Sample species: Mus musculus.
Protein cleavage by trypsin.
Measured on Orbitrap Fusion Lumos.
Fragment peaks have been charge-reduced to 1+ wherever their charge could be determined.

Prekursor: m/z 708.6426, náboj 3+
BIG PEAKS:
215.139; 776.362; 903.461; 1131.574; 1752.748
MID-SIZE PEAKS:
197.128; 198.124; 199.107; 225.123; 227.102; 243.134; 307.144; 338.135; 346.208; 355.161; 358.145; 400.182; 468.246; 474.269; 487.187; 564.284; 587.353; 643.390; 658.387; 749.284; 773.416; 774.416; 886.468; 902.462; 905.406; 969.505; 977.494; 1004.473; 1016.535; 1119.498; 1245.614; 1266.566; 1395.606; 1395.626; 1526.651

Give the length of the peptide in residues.
Length: 17 residues.

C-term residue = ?
It is lysine (K).

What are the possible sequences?
ELEPEMEFDVEPDKEC(cam)K [99%]

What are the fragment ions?
int(EP-28) at 199.11 | a2 at 215.14 | b2-18 at 225.12 | int(EP) at 227.10 | b2 at 243.13 | y2 at 307.14 | int(PEM) at 358.15 | int(EPEM) at 487.19 | y4 at 564.28 | int(PEMEFD) at 749.28 | y6 at 776.36 | y7 at 905.41 | y8 at 1004.47 | y9 at 1119.50 | y10 at 1266.57 | y11 at 1395.61 | y12 at 1526.65 | y14 at 1752.75

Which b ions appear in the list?
b2.

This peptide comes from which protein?
Pinin (Pnn, O35691), residues 423 to 439.

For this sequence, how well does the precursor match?
We calculate m/z 708.6431, so the error is -0.7 ppm.

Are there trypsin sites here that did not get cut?
Number missed: 1, directly after K14.